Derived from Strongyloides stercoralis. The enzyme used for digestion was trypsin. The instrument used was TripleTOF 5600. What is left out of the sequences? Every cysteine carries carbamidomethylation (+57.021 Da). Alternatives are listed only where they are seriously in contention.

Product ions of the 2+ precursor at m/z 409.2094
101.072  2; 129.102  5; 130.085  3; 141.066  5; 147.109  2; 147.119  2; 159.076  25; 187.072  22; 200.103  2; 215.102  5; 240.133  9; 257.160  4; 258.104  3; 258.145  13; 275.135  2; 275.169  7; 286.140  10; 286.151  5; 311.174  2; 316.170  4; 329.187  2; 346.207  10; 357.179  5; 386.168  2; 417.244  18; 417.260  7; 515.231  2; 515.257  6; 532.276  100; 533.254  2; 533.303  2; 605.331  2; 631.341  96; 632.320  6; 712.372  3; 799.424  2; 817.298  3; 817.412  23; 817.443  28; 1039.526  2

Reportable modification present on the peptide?
No, there is none to report.

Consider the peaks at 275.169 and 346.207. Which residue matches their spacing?
It works out to 71.038, which fits alanine (A) (residue mass 71.037).

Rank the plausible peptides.
1. DAVDAAQK: firm

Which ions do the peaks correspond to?
imm. Q 101.07, y1-H2O 129.10, y1-NH3 130.09, a2 159.08, b2 187.07, int. AQ 200.10, int. VD 215.10, y2-H2O 257.16, a3 258.15, y2 275.17, b3 286.14, y6 2+ 316.17, y3-NH3 329.19, y3 346.21, int. AVDA 357.18, int. DAAQ 386.17, y4 417.24, y5 532.28, y6 631.34

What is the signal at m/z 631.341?
The peak at m/z 631.341 is y6: the last 6 residues (VDAAQK), charge 1+.

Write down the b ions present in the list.
b2 and b3.